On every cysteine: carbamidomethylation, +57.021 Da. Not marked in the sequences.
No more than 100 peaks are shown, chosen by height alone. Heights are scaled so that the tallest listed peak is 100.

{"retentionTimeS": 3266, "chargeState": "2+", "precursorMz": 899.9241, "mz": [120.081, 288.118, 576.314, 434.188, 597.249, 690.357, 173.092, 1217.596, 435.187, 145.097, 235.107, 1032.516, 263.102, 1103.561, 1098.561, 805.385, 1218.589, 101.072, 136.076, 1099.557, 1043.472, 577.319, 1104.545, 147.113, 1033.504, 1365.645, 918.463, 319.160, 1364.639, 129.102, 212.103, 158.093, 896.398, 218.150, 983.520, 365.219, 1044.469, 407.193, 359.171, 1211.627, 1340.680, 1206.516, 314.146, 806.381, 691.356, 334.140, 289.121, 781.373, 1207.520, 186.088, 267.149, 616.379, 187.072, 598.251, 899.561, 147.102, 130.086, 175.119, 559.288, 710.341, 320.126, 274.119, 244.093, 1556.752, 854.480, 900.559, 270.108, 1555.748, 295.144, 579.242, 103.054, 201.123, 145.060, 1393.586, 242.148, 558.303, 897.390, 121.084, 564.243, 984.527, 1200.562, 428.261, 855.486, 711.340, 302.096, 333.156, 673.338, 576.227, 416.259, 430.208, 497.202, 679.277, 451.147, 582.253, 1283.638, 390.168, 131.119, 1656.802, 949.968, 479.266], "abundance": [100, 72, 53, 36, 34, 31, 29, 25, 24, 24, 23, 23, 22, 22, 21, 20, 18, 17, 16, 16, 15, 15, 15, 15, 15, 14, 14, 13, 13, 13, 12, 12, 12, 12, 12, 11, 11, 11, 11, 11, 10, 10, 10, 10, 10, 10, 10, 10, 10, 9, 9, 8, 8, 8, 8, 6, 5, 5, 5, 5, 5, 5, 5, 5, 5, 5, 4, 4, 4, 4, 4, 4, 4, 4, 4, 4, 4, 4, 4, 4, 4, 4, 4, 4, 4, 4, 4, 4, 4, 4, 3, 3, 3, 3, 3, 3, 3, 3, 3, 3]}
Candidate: TADFFNANLDNPNFAK 99%
Elemental formula: C81H115N21O26 | Precursor mass error: +0.8 ppm | Intensity explained: 60% | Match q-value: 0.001 | Neutral mass: 1797.834 Da | Cleavage: one end was not made by the enzyme
What each peak is:
120.081	immonium F
288.118	b3
576.314	y5
690.357	y6
173.092	b2
1217.596	y11
145.097	a2
235.107	internal DF-CO
1032.516	y9
263.102	internal DF
1103.561	y10
805.385	y7
577.319	y5 isotope
147.113	y1
1365.645	y12 isotope
918.463	y8
1364.639	y12
129.102	y1-H2O
212.103	internal NP
158.093	internal NA-CO
218.150	y2
365.219	y3
359.171	internal PNF
1206.516	b11-NH3
806.381	y7 isotope
691.356	y6 isotope
334.140	internal ADF
289.121	b3 isotope
1207.520	b11-NH3 isotope
186.088	internal NA
267.149	internal FF-CO
187.072	internal AD
130.086	y1-NH3
559.288	y5-NH3
270.108	b3-H2O
295.144	internal FF
201.123	y2-NH3
121.084	immonium F isotope
564.243	b5-H2O
1200.562	y11-NH3
333.156	internal FNA
673.338	y6-NH3
430.208	internal PNFA
679.277	b6-NH3
582.253	b5
479.266	y4

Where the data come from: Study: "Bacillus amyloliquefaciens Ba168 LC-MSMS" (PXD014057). Origin (species): Bacillus amyloliquefaciens. The sample: strain: Ba168 (CGMCC 6462); material: culture supernatant proteins; medium: inorganic nitrogen medium (glucose, ammonium sulfate); time: 72 h; extract: ammonium sulfate precipitate, tryptic digest. Proteins were subjected to digestion with trypsin. Spectra were acquired on Q Exactive.